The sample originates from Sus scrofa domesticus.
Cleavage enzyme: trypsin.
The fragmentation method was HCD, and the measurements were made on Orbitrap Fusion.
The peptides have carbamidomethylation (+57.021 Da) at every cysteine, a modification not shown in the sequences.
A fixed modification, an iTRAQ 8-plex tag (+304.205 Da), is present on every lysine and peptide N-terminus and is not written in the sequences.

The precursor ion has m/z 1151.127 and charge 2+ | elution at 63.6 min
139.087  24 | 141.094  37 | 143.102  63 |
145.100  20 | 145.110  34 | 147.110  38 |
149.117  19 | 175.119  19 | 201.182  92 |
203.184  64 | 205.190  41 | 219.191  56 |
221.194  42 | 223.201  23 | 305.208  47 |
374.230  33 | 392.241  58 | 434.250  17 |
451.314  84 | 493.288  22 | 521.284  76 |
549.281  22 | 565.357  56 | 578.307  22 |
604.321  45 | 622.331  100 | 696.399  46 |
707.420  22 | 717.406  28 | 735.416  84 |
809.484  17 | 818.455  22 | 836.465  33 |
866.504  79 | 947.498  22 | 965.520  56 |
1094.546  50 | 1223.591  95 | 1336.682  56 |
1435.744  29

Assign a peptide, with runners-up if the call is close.
SETITEEELVGLMNK (99%)

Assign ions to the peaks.
451.314 [y1 +K] | 565.357 [y2 +N] | 696.399 [y3 +M] | 809.484 [y4 +L] | 866.504 [y5 +G] | 392.241 [b1 +S] | 521.284 [b2 +E] | 622.331 [b3 +T] | 735.416 [b4 +I] | 836.465 [b5 +T] | 1094.546 [b7 +EE] | 1223.591 [b8 +E] | 1336.682 [b9 +L] | 1435.744 [b10 +V] | 604.321 [b3-H2O] | 717.406 [b4-H2O] | 818.455 [b5-H2O] | 947.498 [b6-H2O] | 493.288 [a2] | 707.420 [a4]

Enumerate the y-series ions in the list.
y1, y2, y3, y4 and y5.